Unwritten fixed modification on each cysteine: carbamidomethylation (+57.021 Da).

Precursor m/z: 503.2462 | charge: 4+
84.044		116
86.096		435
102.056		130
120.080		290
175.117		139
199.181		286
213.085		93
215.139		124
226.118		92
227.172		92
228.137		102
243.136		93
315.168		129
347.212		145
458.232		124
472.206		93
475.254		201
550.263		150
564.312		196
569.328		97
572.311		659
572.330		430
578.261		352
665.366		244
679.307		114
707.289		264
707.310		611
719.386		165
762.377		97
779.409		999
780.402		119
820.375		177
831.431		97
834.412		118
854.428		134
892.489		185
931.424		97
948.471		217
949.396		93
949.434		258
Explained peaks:
mz,ion
84.044,immonium E-H2O
86.096,immonium L/I
102.056,immonium E
120.080,immonium F
175.117,y1
215.139,internal-EL-CO
226.118,internal-PQ
228.137,internal-IN
243.136,internal-EL
458.232,y4-NH3
472.206,internal-EIND
475.254,y4
550.263,a4
572.311,y5
578.261,b4
679.307,a5
707.310,b5
719.386,y6
820.375,b6
834.412,y7
931.424,b7-H2O
948.471,y8
949.434,b7
Peptide call: RYEEELEINDFPQTAR - fairly confident, 90%
Formula: C87H132N24O31
Monoisotopic mass: 2008.9490 Da
Share of listed intensity explained: 57%
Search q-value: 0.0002
Precursor neutral mass: 2008.956 Da

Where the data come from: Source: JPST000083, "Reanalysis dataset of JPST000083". The sample was sourced from Homo sapiens. Experimental condition: strain: 414C2 induced pluripotent stem cell line; material: cells. The protease here was trypsin. Acquisition was done on TripleTOF 5600.